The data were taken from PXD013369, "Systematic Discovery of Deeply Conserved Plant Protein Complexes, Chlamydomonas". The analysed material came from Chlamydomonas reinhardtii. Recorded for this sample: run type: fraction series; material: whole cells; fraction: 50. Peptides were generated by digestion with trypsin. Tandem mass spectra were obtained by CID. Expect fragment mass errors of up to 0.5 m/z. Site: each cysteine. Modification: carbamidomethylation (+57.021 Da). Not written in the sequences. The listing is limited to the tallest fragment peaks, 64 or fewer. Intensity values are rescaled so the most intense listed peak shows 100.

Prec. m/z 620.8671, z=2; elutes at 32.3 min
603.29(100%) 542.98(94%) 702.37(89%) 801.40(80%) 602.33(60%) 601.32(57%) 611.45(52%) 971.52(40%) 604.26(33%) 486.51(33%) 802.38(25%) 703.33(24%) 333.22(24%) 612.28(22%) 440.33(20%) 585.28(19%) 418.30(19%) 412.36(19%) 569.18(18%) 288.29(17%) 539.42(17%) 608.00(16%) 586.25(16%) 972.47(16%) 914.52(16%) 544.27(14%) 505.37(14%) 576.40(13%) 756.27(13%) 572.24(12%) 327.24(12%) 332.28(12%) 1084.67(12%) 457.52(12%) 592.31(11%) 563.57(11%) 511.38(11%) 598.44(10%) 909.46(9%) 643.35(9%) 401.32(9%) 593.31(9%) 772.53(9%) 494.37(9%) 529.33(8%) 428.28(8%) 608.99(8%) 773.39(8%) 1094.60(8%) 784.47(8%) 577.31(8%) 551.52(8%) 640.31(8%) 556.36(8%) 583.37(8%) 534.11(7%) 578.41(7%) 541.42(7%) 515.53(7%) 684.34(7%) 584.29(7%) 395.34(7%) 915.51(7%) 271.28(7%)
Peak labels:
327.24	b4
332.28	y3
401.32	y8++
412.36	a5
440.33	b5
486.51	y10++
511.38	a6
539.42	b6
542.98	y11++
544.27	y5
592.31	y12++
601.32	y6
611.45	p-H2O++
640.31	b7
684.34	y7-H2O
702.37	y7
703.33	y7 13C
784.47	y8-NH3
801.40	y8
802.38	y8 13C
909.46	b10
914.52	y9
915.51	y9 13C
971.52	y10
972.47	y10 13C
1084.67	y11
1094.60	b12
Proposed sequence: GVLGLVTGPDGKK
Certainty: secure
Molecular formula: C55H97N15O17; Calculated mass: 1239.7187 Da; Precursor error: +0.8 ppm; Backbone bonds with an ion: 10 of 12; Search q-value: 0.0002; Residues the ladder does not order: P9-D10, G11-K12